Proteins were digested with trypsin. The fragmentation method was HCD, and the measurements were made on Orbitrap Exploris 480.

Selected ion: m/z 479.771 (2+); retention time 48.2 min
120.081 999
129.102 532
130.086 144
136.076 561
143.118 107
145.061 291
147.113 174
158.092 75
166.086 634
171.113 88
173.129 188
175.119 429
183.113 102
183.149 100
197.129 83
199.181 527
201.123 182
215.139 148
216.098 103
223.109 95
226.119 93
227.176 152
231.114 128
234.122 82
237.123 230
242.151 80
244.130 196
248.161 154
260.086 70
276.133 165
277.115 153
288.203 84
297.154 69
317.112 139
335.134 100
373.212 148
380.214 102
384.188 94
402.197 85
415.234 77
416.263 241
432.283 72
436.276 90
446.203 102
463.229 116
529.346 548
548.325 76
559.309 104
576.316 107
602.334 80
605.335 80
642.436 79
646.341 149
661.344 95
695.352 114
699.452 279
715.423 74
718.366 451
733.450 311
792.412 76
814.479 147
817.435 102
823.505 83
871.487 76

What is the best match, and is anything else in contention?
1. SGDGLIQIR 99%

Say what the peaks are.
{"b2": 145.061, "y1-NH3": 158.092, "y1": 175.119, "b3": 260.086, "y2": 288.203, "b4": 317.112, "y3": 416.263, "y4": 529.346, "y5": 642.436, "y6": 699.452, "y7": 814.479}

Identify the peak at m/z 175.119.
What appears at m/z 175.119 is y1, namely the last residue (R), charge 1+.

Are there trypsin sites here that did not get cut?
Zero missed sites.